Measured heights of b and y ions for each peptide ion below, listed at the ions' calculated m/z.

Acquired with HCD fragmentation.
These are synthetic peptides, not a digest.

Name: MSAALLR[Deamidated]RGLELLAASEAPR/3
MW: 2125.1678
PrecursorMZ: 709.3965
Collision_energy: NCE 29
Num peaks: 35
175.119 3 y1
219.080 7 b2
272.172 12 y2
290.117 9 b3
343.209 16 y3
361.154 10 b4
472.251 15 y4
474.238 6 b5
479.269 5 b9^2
535.811 8 b10^2
559.283 42 y5
587.322 3 b6
600.332 64 b11^2
630.321 69 y6
656.874 26 b12^2
691.891 9 y13^2
701.358 100 y7
713.416 7 b13^2
748.935 6 b14^2
770.434 14 y14^2
814.442 34 y8
826.976 24 y15^2
827.969 5 b16^2
883.518 19 y16^2
900.508 1 b8
919.036 12 y17^2
927.526 11 y9
954.555 16 y18^2
957.530 3 b9
998.071 12 y19^2
1056.568 7 y10
1070.614 6 b10
1199.656 14 b11
1312.741 10 b12
1425.825 1 b13

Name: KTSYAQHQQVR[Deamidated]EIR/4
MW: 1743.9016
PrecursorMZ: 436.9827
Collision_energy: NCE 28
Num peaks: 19
175.119 23 y1
230.150 6 b2
288.203 68 y2
317.182 6 b3
358.177 2 b9^3
408.704 7 b7^2
417.246 100 y3
472.733 46 b8^2
476.916 3 y11^3
480.245 24 b4
505.927 2 y12^3
536.762 96 b9^2
551.282 3 b5
574.331 13 y4
586.296 27 b10^2
597.821 2 y9^2
633.339 7 y10^2
816.400 12 b7
944.458 8 b8

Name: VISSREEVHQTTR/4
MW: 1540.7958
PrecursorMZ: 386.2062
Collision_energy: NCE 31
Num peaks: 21
175.119 19 y1
213.160 7 b2
253.140 1 y4^2
276.167 8 y2
321.670 47 y5^2
371.204 16 y6^2
377.214 48 y3
414.878 3 y10^3
435.725 1 y7^2
443.888 97 y11^3
481.583 50 y12^3
500.246 2 y8^2
505.273 100 y4
578.297 2 y9^2
621.813 12 y10^2
642.332 26 y5
665.329 66 y11^2
741.400 4 y6
801.410 24 b7
870.443 2 y7
999.485 2 y8

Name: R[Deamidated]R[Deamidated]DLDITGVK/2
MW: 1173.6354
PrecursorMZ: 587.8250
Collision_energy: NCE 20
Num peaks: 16
246.181 3 y2
303.203 15 y3
315.178 21 b2
404.250 23 y4
430.204 4 b3
509.282 30 y9^2
517.334 21 y5
543.289 4 b4
632.361 36 y6
658.315 8 b5
745.445 20 y7
771.400 1 b6
860.472 100 y8
929.469 1 b8
1017.557 7 y9
1028.537 4 b9

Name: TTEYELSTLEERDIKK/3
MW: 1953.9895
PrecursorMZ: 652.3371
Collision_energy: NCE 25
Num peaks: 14
147.113 2 y1
203.103 25 b2
275.208 1 y2
332.145 5 b3
388.292 3 y3
495.209 2 b4
566.322 2 y9^2
609.838 11 y10^2
624.251 1 b5
666.380 14 y11^2
730.901 21 y12^2
812.433 55 y13^2
876.954 100 y14^2
927.478 9 y15^2

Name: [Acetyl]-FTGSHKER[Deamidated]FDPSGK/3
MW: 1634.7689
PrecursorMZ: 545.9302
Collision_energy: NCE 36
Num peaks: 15
147.113 6 y1
204.134 17 y2
291.134 3 b2
291.166 12 y3
325.661 1 y6^2
388.219 100 y4
503.246 6 y5
572.246 1 b5
601.302 2 y10^2
624.786 1 b10^2
650.314 13 y6
673.328 2 y12^2
700.341 1 b6
723.852 2 y13^2
936.442 2 y8

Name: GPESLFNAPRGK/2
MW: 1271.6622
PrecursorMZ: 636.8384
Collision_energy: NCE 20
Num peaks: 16
155.081 7 b2
204.134 26 y2
284.124 7 b3
371.156 9 b4
457.288 48 y4
484.240 30 b5
528.325 27 y5
559.801 27 y10^2
608.328 23 y11^2
631.309 31 b6
642.368 48 y6
789.437 100 y7
816.389 36 b8
902.521 9 y8
989.553 23 y9
1069.542 11 b10

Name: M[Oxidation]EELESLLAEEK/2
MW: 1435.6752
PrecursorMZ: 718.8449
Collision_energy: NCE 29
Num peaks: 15
147.113 14 y1
276.155 16 y2
277.085 69 b2
405.198 16 y3
406.128 85 b3
476.235 47 y4
519.212 13 b4
589.319 31 y5
648.255 6 b5
702.403 14 y6
789.435 68 y7
918.478 100 y8
1031.562 93 y9
1160.604 79 y10
1289.647 22 y11

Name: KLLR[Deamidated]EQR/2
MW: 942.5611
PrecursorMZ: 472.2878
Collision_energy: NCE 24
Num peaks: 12
175.119 16 y1
242.186 28 b2
303.178 72 y2
351.698 3 y5^2
355.270 14 b3
408.240 4 y6^2
432.220 59 y3
589.305 28 y4
641.398 19 b5
702.389 100 y5
769.457 5 b6
815.473 85 y6